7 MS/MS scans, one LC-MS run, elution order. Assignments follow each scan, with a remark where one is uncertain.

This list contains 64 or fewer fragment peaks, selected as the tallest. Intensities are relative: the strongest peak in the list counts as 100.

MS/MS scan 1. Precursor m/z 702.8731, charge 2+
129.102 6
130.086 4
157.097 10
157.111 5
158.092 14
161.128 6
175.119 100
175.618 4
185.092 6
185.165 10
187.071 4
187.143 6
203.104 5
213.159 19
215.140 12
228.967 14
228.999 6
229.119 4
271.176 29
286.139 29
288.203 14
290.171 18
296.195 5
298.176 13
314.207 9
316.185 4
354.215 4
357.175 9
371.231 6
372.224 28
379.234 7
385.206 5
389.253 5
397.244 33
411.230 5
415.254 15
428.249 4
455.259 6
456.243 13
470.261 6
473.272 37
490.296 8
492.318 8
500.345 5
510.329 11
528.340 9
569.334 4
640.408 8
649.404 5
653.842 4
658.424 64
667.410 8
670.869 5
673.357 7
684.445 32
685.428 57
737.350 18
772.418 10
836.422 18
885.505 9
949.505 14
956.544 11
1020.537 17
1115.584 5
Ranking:
1) VGEVAIVGM[+15.9949]KDE[+14.0157]K (80%)
2) VGEVAIVGM[+15.9949]KDEK[+14.0157] (10%)
Fragment assignments, assuming the first: y2 290.171, y6 737.350, y7 836.422, y8 949.505, y9 1020.537, b2 157.097, b3 286.139, b4 385.206, b5 456.243, b6 569.334, b11 1115.584, y1-NH3 130.086, y7-CH4SO 772.418, y8-CH4SO 885.505, y9-CH4SO 956.544, a2 129.102, a5 428.249, parent-CH4SO++ 670.869

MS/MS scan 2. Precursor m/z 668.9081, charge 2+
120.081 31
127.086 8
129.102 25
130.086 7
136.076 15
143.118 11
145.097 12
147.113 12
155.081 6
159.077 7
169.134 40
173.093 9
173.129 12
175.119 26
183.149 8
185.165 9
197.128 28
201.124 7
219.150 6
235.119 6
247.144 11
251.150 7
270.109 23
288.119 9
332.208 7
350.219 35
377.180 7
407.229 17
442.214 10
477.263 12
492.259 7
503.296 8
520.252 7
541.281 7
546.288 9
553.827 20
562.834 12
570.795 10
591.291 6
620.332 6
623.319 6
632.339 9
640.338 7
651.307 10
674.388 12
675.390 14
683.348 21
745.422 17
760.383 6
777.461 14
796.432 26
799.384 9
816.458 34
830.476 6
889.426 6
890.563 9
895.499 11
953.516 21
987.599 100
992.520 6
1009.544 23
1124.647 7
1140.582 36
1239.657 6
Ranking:
1) VIHPIYIVVAGR (85%)
Cleavage: one end was not made by the enzyme
Fragment assignments: y1 175.119, y7 777.461, y9 987.599, y10++ 562.834, b3 350.219, b3-H2O 332.208, a2 185.165, immonium Y 136.076

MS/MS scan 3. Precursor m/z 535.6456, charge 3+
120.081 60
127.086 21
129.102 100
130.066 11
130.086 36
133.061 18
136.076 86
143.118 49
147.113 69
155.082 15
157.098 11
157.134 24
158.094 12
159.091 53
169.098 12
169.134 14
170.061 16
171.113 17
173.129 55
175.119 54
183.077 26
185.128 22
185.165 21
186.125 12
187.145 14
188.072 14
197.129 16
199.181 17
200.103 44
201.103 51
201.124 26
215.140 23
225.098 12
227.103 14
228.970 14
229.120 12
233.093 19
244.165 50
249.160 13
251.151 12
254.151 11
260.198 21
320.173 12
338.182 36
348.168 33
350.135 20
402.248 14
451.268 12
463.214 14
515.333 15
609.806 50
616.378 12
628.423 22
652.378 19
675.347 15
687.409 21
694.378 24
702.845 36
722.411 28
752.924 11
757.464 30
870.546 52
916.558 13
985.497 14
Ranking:
1) VGPASYLTKASAGILR picked at isotope +1 (85%)
Fragment assignments: y1 175.119, y6 616.378, y7 687.409, y9 916.558, y10++ 515.333, y15++ 752.924, b2 157.098, b3 254.151, y1-NH3 158.094, a2 129.102, immonium Y 136.076

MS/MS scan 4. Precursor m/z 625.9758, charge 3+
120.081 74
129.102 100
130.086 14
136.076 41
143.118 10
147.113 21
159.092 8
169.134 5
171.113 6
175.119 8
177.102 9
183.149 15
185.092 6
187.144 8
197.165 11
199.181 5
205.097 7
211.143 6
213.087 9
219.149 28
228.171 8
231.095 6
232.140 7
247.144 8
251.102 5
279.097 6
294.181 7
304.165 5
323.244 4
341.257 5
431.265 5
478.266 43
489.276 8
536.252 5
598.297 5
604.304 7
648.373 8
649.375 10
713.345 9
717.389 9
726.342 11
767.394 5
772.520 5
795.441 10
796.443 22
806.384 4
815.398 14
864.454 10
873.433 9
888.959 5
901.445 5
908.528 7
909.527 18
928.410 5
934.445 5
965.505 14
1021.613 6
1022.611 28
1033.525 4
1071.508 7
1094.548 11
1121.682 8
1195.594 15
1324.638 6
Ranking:
1) VFGFTETETFLDRD[+14.0157]GK (60%)
2) VFGFTETETFLDR[+14.0157]DGK (25%)
Fragment assignments, assuming the first: y1 147.113, y4 489.276, y5 604.304, y6 717.389, y7 864.454, y8 965.505, y9 1094.548, y10 1195.594, y10++ 598.297, y11 1324.638, y12++ 713.345, y14++ 815.398, b2 247.144, b3 304.165, y1-H2O 129.102, y1-NH3 130.086, y14-H2O++ 806.384, a2 219.149, immonium F 120.081

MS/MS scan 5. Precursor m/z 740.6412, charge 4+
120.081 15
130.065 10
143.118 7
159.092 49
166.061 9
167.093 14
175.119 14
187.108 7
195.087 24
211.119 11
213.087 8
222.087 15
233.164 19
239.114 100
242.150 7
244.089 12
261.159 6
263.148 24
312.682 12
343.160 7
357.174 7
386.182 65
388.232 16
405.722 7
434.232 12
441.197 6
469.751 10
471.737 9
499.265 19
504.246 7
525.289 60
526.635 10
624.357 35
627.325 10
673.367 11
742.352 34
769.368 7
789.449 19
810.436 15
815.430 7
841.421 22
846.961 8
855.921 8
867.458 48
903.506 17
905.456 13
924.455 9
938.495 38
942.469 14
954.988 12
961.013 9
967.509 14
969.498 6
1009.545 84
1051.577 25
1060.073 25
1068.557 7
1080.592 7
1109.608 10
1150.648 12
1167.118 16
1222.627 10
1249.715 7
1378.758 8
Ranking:
1) THFIQDVTPDLDGK[+14.0157]EVVLAGWVHNVR (80%)
Fragment assignments: y1 175.119, y3 388.232, y4 525.289, y4++ 263.148, y5 624.357, y5++ 312.682, y6 810.436, y6++ 405.722, y7 867.458, y7++ 434.232, y8 938.495, y8++ 469.751, y9 1051.577, y10 1150.648, y11 1249.715, y12 1378.758, y14++ 789.449, y14+++ 526.635, y15++ 846.961, y16++ 903.506, y17++ 961.013, y18++ 1009.545, y18+++ 673.367, y19++ 1060.073, y20++ 1109.608, y21++ 1167.118, b2 239.114, b3 386.182, b4 499.265, b5 627.325, b6 742.352, b7 841.421, b8 942.469, b8++ 471.737, b15++ 855.921, b16++ 905.456, b17++ 954.988, y22-NH3++ 1222.627, b8-H2O 924.455, a2 211.119, int. PD 213.087, int. FI-CO 233.164, int. IQ 242.150, int. FI 261.159, int. QDV 343.160, int. IQD 357.174, int. PDLD 441.197, int. FIQD 504.246, immonium F 120.081, immonium W 159.092

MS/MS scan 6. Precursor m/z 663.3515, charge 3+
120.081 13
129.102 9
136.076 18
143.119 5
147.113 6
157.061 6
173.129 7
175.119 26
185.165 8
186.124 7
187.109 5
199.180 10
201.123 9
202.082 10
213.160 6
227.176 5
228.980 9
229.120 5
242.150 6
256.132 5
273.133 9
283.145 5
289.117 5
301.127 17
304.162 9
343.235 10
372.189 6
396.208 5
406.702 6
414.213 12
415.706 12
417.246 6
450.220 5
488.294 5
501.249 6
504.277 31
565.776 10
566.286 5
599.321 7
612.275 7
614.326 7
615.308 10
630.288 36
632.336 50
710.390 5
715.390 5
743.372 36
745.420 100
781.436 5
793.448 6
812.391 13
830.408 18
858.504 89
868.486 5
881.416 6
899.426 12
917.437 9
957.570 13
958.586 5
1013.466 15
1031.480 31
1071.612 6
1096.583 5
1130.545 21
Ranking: no confident match

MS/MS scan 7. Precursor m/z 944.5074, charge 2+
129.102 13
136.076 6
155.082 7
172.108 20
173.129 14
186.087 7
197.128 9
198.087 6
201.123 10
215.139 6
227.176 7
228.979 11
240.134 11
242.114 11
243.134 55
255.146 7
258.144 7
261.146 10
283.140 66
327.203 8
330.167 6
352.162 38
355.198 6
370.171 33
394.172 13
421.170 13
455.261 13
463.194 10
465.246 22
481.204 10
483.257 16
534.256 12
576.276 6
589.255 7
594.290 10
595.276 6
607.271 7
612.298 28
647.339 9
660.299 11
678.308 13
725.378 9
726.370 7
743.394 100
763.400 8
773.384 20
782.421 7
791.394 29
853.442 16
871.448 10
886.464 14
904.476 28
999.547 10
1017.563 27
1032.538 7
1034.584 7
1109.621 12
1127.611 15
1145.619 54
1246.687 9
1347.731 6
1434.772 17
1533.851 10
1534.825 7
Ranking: unidentified

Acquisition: Experimental condition: organism: Metallosphaera javensis; material: whole cells; treatment: none (host monoculture). Proteins were cut into peptides with trypsin. The fragmentation method was HCD, and the measurements were made on Orbitrap Exploris 480.